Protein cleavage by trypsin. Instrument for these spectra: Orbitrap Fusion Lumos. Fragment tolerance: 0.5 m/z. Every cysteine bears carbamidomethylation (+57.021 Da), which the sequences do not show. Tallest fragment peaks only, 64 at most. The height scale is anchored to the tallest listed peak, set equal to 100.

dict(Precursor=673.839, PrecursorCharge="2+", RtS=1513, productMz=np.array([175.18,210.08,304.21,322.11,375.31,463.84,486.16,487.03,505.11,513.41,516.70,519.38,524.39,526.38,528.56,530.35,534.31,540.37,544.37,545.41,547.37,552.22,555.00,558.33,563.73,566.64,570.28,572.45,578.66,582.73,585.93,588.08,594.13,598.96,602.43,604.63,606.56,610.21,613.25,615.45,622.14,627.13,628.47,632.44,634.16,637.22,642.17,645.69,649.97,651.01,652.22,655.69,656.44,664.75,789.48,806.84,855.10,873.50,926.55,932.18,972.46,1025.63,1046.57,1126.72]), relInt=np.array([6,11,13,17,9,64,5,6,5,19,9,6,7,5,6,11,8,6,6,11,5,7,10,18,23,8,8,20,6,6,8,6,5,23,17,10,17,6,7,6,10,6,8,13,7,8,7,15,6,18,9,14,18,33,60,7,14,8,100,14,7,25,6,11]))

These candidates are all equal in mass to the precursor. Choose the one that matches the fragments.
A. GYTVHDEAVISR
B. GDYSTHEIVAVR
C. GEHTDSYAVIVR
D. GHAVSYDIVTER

The answer is GYTVHDEAVISR, option A. b and y ions matched: 16 for A, 4 for B, 5 for C and 4 for D.

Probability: 0.99
Assignments: y(1) (175.18) | y(3) (375.31) | y(5) (545.41) | y(7) (789.48) | y(8) (926.55) | y(8)++ (463.84) | y(9) (1025.63) | y(9)++ (513.41) | y(10) (1126.72) | b(3) (322.11) | b(5) (558.33) | b(8) (873.50) | b(9) (972.46) | y(6)-H2O (656.44) | y(10)-H2O++ (555.00) | b(3)-H2O (304.21) | b(5)-H2O (540.37) | a(5) (530.35) | parent-H2O++ (664.75)